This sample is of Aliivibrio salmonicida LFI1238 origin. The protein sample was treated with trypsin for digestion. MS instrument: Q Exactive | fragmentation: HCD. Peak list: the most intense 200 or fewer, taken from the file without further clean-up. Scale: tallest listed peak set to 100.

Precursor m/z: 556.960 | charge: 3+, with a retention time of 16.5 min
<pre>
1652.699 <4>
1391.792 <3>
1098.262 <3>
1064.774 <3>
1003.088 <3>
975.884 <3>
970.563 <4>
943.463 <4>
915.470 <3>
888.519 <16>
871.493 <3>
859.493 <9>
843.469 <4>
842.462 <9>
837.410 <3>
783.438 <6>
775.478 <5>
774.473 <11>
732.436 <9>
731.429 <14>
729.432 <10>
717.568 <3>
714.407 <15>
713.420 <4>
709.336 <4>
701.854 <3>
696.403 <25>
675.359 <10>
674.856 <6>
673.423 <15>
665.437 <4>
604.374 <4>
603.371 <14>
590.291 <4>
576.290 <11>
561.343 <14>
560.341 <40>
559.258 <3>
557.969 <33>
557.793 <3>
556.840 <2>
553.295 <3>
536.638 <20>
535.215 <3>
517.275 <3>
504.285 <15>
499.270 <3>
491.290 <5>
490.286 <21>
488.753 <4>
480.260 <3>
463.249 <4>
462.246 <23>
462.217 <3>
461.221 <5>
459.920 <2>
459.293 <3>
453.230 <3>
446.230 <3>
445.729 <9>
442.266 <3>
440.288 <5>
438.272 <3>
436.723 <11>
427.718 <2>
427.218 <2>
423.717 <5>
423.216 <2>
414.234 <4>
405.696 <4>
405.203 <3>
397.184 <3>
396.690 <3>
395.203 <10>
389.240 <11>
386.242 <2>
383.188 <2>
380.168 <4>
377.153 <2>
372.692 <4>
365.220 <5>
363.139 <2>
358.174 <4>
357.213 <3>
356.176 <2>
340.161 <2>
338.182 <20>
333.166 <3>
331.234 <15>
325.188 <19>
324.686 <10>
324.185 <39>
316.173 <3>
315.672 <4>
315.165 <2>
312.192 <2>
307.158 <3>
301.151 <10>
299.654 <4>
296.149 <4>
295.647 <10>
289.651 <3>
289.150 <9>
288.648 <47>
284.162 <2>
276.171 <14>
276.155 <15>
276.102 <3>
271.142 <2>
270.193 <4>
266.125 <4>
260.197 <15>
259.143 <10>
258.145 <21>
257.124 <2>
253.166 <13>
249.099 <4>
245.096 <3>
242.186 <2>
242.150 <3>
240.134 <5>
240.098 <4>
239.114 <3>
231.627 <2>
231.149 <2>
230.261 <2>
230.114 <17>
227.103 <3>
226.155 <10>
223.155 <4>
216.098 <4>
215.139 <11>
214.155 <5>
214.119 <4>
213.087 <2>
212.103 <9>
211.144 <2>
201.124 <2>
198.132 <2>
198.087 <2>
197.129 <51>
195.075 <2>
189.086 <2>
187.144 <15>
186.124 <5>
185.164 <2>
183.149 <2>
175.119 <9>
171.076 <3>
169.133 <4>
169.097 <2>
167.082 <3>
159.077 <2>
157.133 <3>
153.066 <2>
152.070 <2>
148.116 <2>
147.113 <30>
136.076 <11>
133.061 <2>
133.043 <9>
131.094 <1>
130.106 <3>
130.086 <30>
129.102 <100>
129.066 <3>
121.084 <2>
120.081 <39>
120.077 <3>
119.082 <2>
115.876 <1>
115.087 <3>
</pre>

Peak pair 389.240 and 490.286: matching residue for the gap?
With a residue mass of 101.048, threonine (T) matches the gap of 101.046.

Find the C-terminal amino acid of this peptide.
The residue is lysine (K).

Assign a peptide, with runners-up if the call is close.
FKGTM(ox)QTQQLTIEK
Estimated confidence: near certain
Could also be: nothing close

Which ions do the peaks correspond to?
129.102	y1-H2O+
120.081	imm(F)
147.113	y1+
130.086	y1-NH3+
258.145	y2-H2O+
490.286	y4+
276.155	y2+
714.407	y6-NH3+
731.429	y6+
603.371	y5+
276.171	b2+
389.240	y3+
259.143	b2-NH3+
859.493	y7+
842.462	y7-NH3+
732.436	y6+ iso1
491.290	y4+ iso1
405.696	b7++
590.291	b10++
843.469	y7-NH3+ iso1
713.420	y6-H2O+
358.174	internal-QTQ
709.336	b6+
604.374	y5+ iso1
130.106	y1-H2O+ iso1
396.690	b7-H2O++
517.275	b5-CH4SO+
397.184	b7-NH3++
357.213	y6-H2O++
446.230	y11+++
340.161	internal-QTQ-H2O
121.084	imm(F) iso1
148.116	y1+ iso1